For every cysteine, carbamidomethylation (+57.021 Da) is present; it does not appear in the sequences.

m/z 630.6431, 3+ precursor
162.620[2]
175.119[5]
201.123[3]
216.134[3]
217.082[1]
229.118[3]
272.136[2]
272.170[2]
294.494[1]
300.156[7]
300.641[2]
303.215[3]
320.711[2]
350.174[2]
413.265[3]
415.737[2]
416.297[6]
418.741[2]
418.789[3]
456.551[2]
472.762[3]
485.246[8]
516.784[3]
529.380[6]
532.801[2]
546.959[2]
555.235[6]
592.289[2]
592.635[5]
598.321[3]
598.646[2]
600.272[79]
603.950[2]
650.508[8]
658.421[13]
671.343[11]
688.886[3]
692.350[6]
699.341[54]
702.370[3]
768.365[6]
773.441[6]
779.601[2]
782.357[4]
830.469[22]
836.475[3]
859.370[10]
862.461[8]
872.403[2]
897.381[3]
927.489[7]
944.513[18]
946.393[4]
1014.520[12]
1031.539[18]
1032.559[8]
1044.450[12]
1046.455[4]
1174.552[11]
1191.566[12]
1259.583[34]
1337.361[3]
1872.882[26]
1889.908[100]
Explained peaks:
303.22 → y2
416.30 → y3
529.38 → y4
658.42 → y5
773.44 → y6
830.47 → y7
415.74 → y7²⁺
944.51 → y8
472.76 → y8²⁺
1031.54 → y9
1191.57 → y10
272.14 → b2
485.25 → b4
600.27 → b5
300.64 → b5²⁺
699.34 → b6
350.17 → b6²⁺
859.37 → b7
946.39 → b8
872.40 → b15²⁺
320.71 → y5-H2O²⁺
927.49 → y8-NH3
1014.52 → y9-NH3
1174.55 → y10-NH3
671.34 → a6
1889.91 → precursor
Candidates, best first:
1. DRVNDVCSNGDELIRK, confident
Mods: only the fixed ones | Formula: C75H128N26O29S | Error: +0.7 ppm | Explained intensity: 68% | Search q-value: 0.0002 | Neutral mass: 1888.907 Da

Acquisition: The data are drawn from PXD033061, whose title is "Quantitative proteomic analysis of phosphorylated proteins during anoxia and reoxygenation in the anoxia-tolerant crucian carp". The sample comes from Carassius carassius. Sample conditions: material: brain; extract: phosphopeptides (TiO2 enrichment). The proteins were cleaved with trypsin. Note that the instrument was Q Exactive.